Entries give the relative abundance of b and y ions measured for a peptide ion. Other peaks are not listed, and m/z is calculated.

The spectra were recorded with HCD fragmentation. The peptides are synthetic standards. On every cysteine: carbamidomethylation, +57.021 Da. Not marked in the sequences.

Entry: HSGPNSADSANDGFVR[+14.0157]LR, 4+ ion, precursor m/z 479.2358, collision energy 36
175.119   19.0 "y1"
225.098   16.0 "b2"
247.111   2.0 "b5++"
282.120   38.0 "b3"
288.203   6.0 "y2"
290.627   7.0 "b6++"
379.172   5.0 "b4"
381.243   100.0 "y6++"
438.756   10.0 "y7++"
493.215   25.0 "b5"
495.778   18.0 "y8++"
531.296   23.0 "y9++"
574.812   54.0 "y10++"
580.247   19.0 "b6"
632.326   55.0 "y11++"
667.844   7.0 "y12++"
711.360   2.0 "y13++"
766.311   3.0 "b8"

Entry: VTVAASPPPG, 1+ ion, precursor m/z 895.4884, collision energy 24
173.092   1.0 "y2"
270.145   4.0 "y3"
367.198   100.0 "y4"
454.230   7.0 "y5"
529.298   2.0 "b6"
626.351   3.0 "b7"

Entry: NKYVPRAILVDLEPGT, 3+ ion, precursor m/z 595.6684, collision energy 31
120.066   4.0 "y1"
136.074   3.0 "imm(Y)"
177.087   2.0 "y2"
243.145   9.0 "b2"
274.140   100.0 "y3"
406.208   7.0 "b3"
471.780   2.0 "b8++"
505.277   7.0 "b4"
528.322   6.0 "b9++"
577.856   6.0 "b10++"
635.369   38.0 "b11++"
691.911   14.0 "b12++"
756.433   15.0 "b13++"
942.552   2.0 "b8"
1055.636   3.0 "b9"
1154.704   2.0 "b10"
1269.731   14.0 "b11"
1382.815   2.0 "b12"

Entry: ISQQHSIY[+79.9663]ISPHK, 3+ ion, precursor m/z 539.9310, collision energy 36
147.113   57.0 "y1"
201.123   22.0 "b2"
284.172   57.0 "y2"
329.182   6.0 "b3"
381.224   100.0 "y3"
468.257   36.0 "y4"
581.276   30.0 "y9++"
681.331   9.0 "b6"
752.851   55.0 "y12++"
824.370   50.0 "y6"
937.454   25.0 "y7"
1024.486   95.0 "y8"
1037.445   9.0 "b8"
1161.545   34.0 "y9"

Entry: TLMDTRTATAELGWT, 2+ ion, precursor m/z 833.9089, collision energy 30
120.066   2.0 "y1"
215.139   26.0 "b2"
306.145   24.0 "y2"
363.166   3.0 "y3"
461.206   2.0 "b4"
476.250   4.0 "y4"
496.247   3.0 "b9++"
531.766   4.0 "b10++"
596.287   13.0 "b11++"
605.293   1.0 "y5"
652.829   3.0 "b12++"
676.330   2.0 "y6"
681.340   4.0 "b13++"
718.355   6.0 "b6"
774.380   9.0 "b14++"
819.403   3.0 "b7"
890.440   10.0 "b8"
991.488   8.0 "b9"
1062.525   17.0 "b10"
1105.564   1.0 "y10"
1191.567   59.0 "b11"
1206.611   4.0 "y11"
1304.651   33.0 "b12"
1321.638   4.0 "y12"
1361.673   100.0 "b13"
1452.679   7.0 "y13"

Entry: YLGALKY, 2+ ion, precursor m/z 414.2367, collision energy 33
182.081   36.0 "y1"
277.155   20.0 "b2"
310.176   100.0 "y2"
334.176   11.0 "b3"
405.213   5.0 "b4"
423.260   20.0 "y3"
494.297   7.0 "y4"
551.319   80.0 "y5"
646.392   3.0 "b6"
664.403   29.0 "y6"

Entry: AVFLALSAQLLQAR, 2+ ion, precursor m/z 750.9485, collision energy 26
171.113   6.0 "b2"
175.119   7.0 "y1"
246.156   19.0 "y2"
318.181   36.0 "b3"
374.215   33.0 "y3"
431.265   20.0 "b4"
487.299   24.0 "y4"
502.302   38.0 "b5"
535.819   3.0 "y10++"
592.362   3.0 "y11++"
600.383   18.0 "y5"
615.386   23.0 "b6"
665.896   5.0 "y12++"
702.419   10.0 "b7"
728.441   32.0 "y6"
773.456   5.0 "b8"
799.478   44.0 "y7"
886.510   100.0 "y8"
901.514   8.0 "b9"
999.595   69.0 "y9"
1014.598   15.0 "b10"
1070.632   64.0 "y10"
1127.682   5.0 "b11"
1183.716   13.0 "y11"
1330.784   8.0 "y12"

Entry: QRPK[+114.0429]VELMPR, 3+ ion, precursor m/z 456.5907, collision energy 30
175.119   26.0 "y1"
272.172   50.0 "y2"
285.167   26.0 "b2"
312.682   5.0 "b4++"
382.220   17.0 "b3"
403.212   46.0 "y3"
516.296   93.0 "y4"
542.303   44.0 "y8++"
620.353   11.0 "y9++"
624.358   14.0 "b4"
645.339   100.0 "y5"
723.426   7.0 "b5"
744.407   31.0 "y6"
852.469   12.0 "b6"

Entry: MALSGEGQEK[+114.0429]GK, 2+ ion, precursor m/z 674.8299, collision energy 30
147.113   3.0 "y1"
203.085   66.0 "b2"
204.134   14.0 "y2"
316.169   25.0 "b3"
403.201   9.0 "b4"
446.272   17.0 "y3"
460.222   3.0 "b5"
473.733   7.0 "y8++"
517.249   22.0 "y9++"
573.791   40.0 "y10++"
575.315   12.0 "y4"
589.265   3.0 "b6"
609.310   10.0 "y11++"
703.373   6.0 "y5"
760.395   47.0 "y6"
889.437   17.0 "y7"
903.388   4.0 "b9"
946.459   73.0 "y8"
1033.491   100.0 "y9"
1145.526   3.0 "b10"
1146.575   22.0 "y10"
1217.612   5.0 "y11"

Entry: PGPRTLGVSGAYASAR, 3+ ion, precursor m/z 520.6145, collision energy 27
155.081   7.0 "b2"
175.119   6.0 "y1"
246.156   4.0 "y2"
255.145   1.0 "b5++"
284.148   29.0 "y5++"
311.687   6.0 "b6++"
319.666   8.0 "y6++"
333.188   40.0 "y3"
340.198   22.0 "b7++"
348.177   4.0 "y7++"
389.732   37.0 "b8++"
391.693   16.0 "y8++"
404.225   100.0 "y4"
408.235   1.0 "b4"
433.248   41.0 "b9++"
441.227   1.0 "y9++"
461.759   41.0 "b10++"
497.277   32.0 "b11++"
509.283   2.0 "b5"
567.289   93.0 "y5"
578.809   7.0 "b12++"
614.328   2.0 "b13++"
622.367   6.0 "b6"
638.326   25.0 "y6"
679.389   45.0 "b7"
695.347   48.0 "y7"
703.381   16.0 "y14++"
731.892   22.0 "y15++"
778.457   42.0 "b8"
782.379   49.0 "y8"
865.489   7.0 "b9"
881.448   1.0 "y9"
922.510   11.0 "b10"
938.469   3.0 "y10"
993.548   14.0 "b11"

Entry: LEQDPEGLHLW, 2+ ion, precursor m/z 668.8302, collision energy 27
205.097   10.0 "y1"
243.134   42.0 "b2"
318.181   6.0 "y2"
371.193   12.0 "b3"
426.224   20.0 "y7++"
455.240   17.0 "y3"
483.738   3.0 "y8++"
486.219   25.0 "b4"
510.243   2.0 "b9++"
547.767   20.0 "y9++"
566.785   3.0 "b10++"
568.324   3.0 "y4"
612.288   4.0 "y10++"
625.346   18.0 "y5"
712.315   2.0 "b6"
754.388   5.0 "y6"
851.441   100.0 "y7"
882.420   3.0 "b8"
966.468   38.0 "y8"
1019.479   6.0 "b9"
1094.526   30.0 "y9"
1132.563   3.0 "b10"
1223.569   6.0 "y10"

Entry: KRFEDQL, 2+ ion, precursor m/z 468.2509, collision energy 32
132.102   19.0 "y1"
285.203   10.0 "b2"
338.674   56.0 "b5++"
402.704   16.0 "b6++"
561.314   28.0 "b4"
676.341   100.0 "b5"
804.400   34.0 "b6"

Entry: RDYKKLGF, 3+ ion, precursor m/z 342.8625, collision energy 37
166.086   27.0 "y1"
223.108   8.0 "y2"
272.135   100.0 "b2"
336.192   2.0 "y3"
346.198   2.0 "b5++"
402.740   2.0 "b6++"
435.199   9.0 "b3"
464.287   12.0 "y4"
563.294   9.0 "b4"
592.382   6.0 "y5"
691.389   2.0 "b5"

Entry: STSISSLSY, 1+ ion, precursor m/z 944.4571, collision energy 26
182.081   9.4 "y1"
189.087   18.8 "b2"
269.113   93.8 "y2"
276.119   34.4 "b3"
382.197   31.2 "y3"
389.203   84.4 "b4"
469.229   25.0 "y4"
476.235   100.0 "b5"
556.261   100.0 "y5"
563.267   90.6 "b6"
669.345   40.6 "y6"
676.351   90.6 "b7"
756.377   28.1 "y7"
763.383   84.4 "b8"